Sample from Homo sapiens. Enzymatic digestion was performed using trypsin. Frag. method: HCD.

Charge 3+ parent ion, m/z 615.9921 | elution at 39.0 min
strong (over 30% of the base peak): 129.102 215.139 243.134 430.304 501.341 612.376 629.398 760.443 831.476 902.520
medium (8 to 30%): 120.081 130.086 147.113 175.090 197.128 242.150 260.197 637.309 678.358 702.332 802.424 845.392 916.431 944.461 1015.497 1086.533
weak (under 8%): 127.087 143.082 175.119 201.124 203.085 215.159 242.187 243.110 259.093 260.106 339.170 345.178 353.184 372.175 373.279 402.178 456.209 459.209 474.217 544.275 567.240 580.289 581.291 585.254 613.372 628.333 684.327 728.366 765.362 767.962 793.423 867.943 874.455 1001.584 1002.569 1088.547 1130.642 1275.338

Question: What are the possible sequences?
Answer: LEESKEQ[Deamidated]VAAMQAGLLK (0.99)

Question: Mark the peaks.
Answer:
  147.113 y1
  260.197 y2
  373.279 y3
  430.304 y4
  501.341 y5
  629.398 y6
  760.443 y7
  831.476 y8
  902.520 y9
  1001.584 y10
  802.424 y15 2+
  243.134 b2
  372.175 b3
  459.209 b4
  845.392 b7
  944.461 b8
  1015.497 b9
  1086.533 b10
  129.102 y1-H2O
  130.086 y1-NH3
  242.187 y2-H2O
  612.376 y6-NH3
  793.423 y15-H2O 2+
  215.139 a2
  143.082 int(AA)
  175.090 int(AM-CO)
  203.085 int(AM)
  242.150 int(VAA)
  259.093 int(EE)
  260.106 int(MQ)
  345.178 int(ESK)
  402.178 int(AAMQ)
  474.217 int(EESK)

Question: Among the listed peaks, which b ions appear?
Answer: b2, b3, b4, b7, b8, b9 and b10.

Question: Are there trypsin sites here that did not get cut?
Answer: 1; cleavage was missed after K5.

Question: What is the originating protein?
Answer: E3 ubiquitin-protein ligase HECTD3 (HECTD3, Q5T447), residues 708 to 724.

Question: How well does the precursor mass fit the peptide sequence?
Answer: The theoretical value, m/z 615.9924, yields a relative error of -0.5 ppm.